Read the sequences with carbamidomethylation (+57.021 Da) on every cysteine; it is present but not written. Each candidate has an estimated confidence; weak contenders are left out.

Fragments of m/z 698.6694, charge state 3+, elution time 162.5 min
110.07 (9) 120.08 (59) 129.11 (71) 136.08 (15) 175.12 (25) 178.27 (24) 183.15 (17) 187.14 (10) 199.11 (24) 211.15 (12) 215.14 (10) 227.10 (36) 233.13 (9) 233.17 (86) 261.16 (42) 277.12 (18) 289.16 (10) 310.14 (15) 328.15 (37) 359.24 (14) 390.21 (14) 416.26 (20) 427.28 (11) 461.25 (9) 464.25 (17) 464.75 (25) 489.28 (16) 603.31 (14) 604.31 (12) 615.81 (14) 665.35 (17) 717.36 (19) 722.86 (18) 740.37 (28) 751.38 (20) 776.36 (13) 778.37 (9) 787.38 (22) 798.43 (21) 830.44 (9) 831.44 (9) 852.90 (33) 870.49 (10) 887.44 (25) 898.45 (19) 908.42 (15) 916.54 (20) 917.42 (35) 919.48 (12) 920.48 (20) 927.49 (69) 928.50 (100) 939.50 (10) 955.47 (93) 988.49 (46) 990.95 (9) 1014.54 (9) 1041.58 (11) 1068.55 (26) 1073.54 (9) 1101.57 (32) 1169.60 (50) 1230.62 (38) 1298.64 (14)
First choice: LFEMEDVELTFHEDALR
ID confidence: 99%
Monoisotopic mass: 2092.9776 Da
Matched intensity: 38%
Bond coverage: 14 of 16
Precursor neutral mass: 2092.986 Da
Stretches of unproven order: E13-D14, A15-L16
Annotated peaks: immonium H 110.07; immonium F 120.08; y_1 175.12; a_2 233.17; b_2 261.16; y_3 359.24; b_3 390.21; y_5 603.31; y_10 2+ 615.81; y_11 2+ 665.35; y_12 2+ 722.86; y_6 740.37; y_13-H2O 2+ 778.37; y_13 2+ 787.38; y_14 2+ 852.90; y_7 887.44; y_15-H2O 2+ 908.42; y_15 2+ 917.42; y_8 988.49; y_16 2+ 990.95; y_9 1101.57; y_10 1230.62

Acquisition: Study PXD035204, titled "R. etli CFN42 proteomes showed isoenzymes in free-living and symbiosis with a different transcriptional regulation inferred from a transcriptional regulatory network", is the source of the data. The sample was taken from Rhizobium etli CFN 42. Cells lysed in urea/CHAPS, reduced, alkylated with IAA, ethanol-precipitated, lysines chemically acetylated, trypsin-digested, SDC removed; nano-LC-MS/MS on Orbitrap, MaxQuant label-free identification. Conditions of this sample: strain: CFN42; material: bacteroids from root nodules; setting: symbiosis with Phaseolus vulgaris; time: 18 days post-inoculation. Digestion protease: trypsin. Fragmentation was carried out by HCD, with LTQ as the instrument.